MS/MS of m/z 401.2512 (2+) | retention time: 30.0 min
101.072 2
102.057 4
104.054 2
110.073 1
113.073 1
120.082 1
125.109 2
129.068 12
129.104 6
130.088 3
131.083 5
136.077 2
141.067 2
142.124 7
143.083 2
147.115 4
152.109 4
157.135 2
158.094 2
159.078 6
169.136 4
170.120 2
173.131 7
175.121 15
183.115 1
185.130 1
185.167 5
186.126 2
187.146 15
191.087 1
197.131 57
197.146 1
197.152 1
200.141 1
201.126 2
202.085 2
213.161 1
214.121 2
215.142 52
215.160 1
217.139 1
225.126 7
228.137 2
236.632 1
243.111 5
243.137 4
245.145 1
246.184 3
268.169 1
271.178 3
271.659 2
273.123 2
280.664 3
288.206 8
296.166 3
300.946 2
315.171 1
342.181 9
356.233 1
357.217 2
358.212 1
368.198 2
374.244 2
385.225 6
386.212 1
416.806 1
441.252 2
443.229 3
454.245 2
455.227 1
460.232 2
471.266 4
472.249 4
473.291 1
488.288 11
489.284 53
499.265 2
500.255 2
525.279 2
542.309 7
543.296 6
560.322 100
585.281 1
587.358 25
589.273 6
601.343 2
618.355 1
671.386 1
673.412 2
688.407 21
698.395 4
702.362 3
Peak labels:
147.115 → y1+ +K
246.184 → y2+ +V
374.244 → y3+ +Q
488.288 → y4+ +N
587.358 → y5+ +V
688.407 → y6+ +T
215.142 → b2+ +LT
129.104 → y1-H2O+
130.088 → y1-NH3+
356.233 → y3-H2O+
357.217 → y3-NH3+
471.266 → y4-NH3+
671.386 → y6-NH3+
197.131 → b2-H2O+
187.146 → a2+
315.171 → TVN internal
342.181 → VNQ internal
441.252 → VNQV internal
443.229 → TVNQ internal
101.072 → Imm-Q
Possible identities:
#1 LTVNQVK - almost certain, 99%
Monoisotopic mass: 800.4756 Da
Intensity explained: 38%
Measured neutral mass: 800.488 Da
Order not shown by the fragments: none

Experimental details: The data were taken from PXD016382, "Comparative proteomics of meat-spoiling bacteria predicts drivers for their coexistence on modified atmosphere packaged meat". Conditions of this sample: material: bacterial cells; medium: meat simulation medium; time: exponential growth phase. Protein digestion was performed with trypsin. The spectra come from Q Exactive HF-X, and fragmentation was by HCD.